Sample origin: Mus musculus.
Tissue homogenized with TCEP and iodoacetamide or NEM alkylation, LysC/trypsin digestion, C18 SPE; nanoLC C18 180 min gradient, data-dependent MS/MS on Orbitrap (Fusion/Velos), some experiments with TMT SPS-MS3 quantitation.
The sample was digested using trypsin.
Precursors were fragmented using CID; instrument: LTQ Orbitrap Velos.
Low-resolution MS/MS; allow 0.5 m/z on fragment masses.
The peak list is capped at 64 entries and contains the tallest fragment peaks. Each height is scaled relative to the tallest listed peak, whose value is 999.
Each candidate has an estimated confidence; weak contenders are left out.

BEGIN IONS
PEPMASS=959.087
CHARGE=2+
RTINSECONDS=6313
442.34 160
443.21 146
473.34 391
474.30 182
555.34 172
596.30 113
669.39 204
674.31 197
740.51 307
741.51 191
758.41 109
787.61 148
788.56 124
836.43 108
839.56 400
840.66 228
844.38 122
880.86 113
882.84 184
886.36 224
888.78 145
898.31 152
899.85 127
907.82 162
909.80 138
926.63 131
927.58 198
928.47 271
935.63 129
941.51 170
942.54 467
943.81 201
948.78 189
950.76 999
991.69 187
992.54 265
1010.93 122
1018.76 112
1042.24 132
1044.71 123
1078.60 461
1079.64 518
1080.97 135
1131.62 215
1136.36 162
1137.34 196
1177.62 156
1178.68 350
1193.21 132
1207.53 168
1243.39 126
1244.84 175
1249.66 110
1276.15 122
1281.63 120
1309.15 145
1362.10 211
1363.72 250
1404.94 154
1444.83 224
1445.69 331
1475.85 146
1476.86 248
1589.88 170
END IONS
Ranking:
#1 [+229.1629]-VILNAVSGFLSNPK[+229.1629], probability 0.99
Molecular formula: C83[13C]8H151N19[15N]2O23
Theoretical neutral mass: 1916.1501 Da
Bond coverage: 9 of 13
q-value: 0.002
Order taken from the database: V1-I2, G8-F9, S11-N12, P13-K14
Annotation: [(442.34, "b(2)"), (473.34, "y(2)"), (555.34, "b(3)"), (669.39, "b(4)"), (674.31, "y(4)"), (740.51, "b(5)"), (741.51, "b(5) iso1"), (787.61, "y(5)"), (839.56, "b(6)"), (840.66, "b(6) iso1"), (926.63, "b(7)"), (991.69, "y(7)"), (1078.60, "y(8)"), (1177.62, "y(9)"), (1444.83, "b(12)"), (1475.85, "y(12)")]